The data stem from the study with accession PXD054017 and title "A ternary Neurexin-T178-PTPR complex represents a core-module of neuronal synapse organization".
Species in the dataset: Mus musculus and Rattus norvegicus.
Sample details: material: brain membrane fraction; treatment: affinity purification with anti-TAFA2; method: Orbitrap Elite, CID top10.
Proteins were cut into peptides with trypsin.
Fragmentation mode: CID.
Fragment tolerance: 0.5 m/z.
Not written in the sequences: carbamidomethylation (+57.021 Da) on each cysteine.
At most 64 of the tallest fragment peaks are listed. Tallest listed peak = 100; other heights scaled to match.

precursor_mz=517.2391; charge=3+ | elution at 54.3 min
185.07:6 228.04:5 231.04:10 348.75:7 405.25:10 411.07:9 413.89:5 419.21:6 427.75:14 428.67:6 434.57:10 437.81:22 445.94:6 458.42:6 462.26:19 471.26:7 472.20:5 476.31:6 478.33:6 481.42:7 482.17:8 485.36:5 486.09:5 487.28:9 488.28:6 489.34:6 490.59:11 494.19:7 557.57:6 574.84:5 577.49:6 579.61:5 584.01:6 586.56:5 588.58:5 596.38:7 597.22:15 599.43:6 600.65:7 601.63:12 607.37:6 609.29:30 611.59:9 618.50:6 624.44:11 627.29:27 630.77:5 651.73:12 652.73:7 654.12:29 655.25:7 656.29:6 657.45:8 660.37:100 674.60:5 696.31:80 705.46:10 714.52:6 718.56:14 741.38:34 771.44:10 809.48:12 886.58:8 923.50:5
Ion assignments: b2 = 231.04, y7++ = 405.25, b8++ = 427.75, y8++ or b9-H2O++ = 462.26, b9++ = 471.26, y4-H2O = 476.31, y4 = 494.19, y5 = 609.29, b6 = 627.29, y12++ = 660.37, y6 = 696.31, b7 = 741.38, y7 = 809.48
Interpretation: DDPSVINISDEMSK
Estimated confidence: confident, 99%
Theoretical neutral mass: 1548.6978 Da | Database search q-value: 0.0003 | Neutral mass: 1548.695 Da | Order not shown by the fragments: P3-I6, E11-K14